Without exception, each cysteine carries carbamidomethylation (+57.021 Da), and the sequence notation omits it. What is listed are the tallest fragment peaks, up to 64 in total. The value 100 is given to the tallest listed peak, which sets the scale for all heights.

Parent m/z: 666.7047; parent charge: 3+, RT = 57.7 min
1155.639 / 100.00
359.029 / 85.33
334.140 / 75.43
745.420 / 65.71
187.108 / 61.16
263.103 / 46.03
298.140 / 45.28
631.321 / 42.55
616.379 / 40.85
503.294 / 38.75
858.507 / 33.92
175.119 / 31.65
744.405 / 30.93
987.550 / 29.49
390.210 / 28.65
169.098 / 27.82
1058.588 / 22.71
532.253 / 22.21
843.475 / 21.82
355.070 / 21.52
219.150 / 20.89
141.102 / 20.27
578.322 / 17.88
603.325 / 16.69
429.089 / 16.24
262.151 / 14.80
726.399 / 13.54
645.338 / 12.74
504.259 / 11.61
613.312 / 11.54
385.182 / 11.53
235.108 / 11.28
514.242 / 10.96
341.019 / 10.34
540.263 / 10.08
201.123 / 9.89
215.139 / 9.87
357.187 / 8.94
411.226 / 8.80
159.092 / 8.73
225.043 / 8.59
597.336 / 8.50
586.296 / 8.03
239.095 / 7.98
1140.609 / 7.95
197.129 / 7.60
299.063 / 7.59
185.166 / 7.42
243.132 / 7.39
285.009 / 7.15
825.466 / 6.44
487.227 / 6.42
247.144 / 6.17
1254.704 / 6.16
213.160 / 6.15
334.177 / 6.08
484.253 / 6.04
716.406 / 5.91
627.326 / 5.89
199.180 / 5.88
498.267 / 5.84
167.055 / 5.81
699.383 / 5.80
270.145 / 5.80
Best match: VFGGGGGVIVPAEIELLQSR
Chance of being right: 99%
Alternative assignments: none close
Modifications: none
Elemental formula: C90H148N24O27
Calculated monoisotopic mass: 1997.0946 Da
Precursor error: -1.2 ppm
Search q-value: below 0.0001
From protein: Fused isobutyryl-CoA mutase (mcm, Q0RDH2)
Residues: 149-168
Species: Frankia alni
Order not shown by the fragments: V1-F2
Annotated peaks:
1155.639 / 100.00 y10
359.029 / 85.33 ?
334.140 / 75.43 ?
745.420 / 65.71 y6
187.108 / 61.16 ?
263.103 / 46.03 ?
298.140 / 45.28 int(PAE)
631.321 / 42.55 b8
616.379 / 40.85 y5
503.294 / 38.75 y4
858.507 / 33.92 y7
175.119 / 31.65 y1
744.405 / 30.93 b9
987.550 / 29.49 y8
390.210 / 28.65 y3
169.098 / 27.82 int(PA)
1058.588 / 22.71 y9
532.253 / 22.21 b7
843.475 / 21.82 b10
355.070 / 21.52 ?
219.150 / 20.89 a2
141.102 / 20.27 int(PA-28)
578.322 / 17.88 y10^2
603.325 / 16.69 a8
429.089 / 16.24 ?
262.151 / 14.80 y2
726.399 / 13.54 b9-18
645.338 / 12.74 ?
504.259 / 11.61 a7
613.312 / 11.54 b8-18
385.182 / 11.53 ?
235.108 / 11.28 ?
514.242 / 10.96 b7-18
341.019 / 10.34 ?
540.263 / 10.08 ?
201.123 / 9.89 ?
215.139 / 9.87 int(EI-28)
357.187 / 8.94 ?
411.226 / 8.80 int(PAEI)
159.092 / 8.73 ?
225.043 / 8.59 ?
597.336 / 8.50 ?
586.296 / 8.03 ?
239.095 / 7.98 ?
1140.609 / 7.95 b13
197.129 / 7.60 int(VP)
299.063 / 7.59 ?
185.166 / 7.42 int(VI-28)
243.132 / 7.39 int(EI)
285.009 / 7.15 ?
825.466 / 6.44 b10-18
487.227 / 6.42 ?
247.144 / 6.17 b2
1254.704 / 6.16 y11
213.160 / 6.15 int(VI)
334.177 / 6.08 ?
484.253 / 6.04 ?
716.406 / 5.91 a9
627.326 / 5.89 ?
199.180 / 5.88 ?
498.267 / 5.84 ?
167.055 / 5.81 ?
699.383 / 5.80 ?
270.145 / 5.80 ?

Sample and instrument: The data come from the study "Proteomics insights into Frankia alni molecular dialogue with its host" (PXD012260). Source organism: Frankia alni ACN14a. Sample conditions: strain: ACN14a. Cleavage enzyme: trypsin. Source instrument: Q Exactive.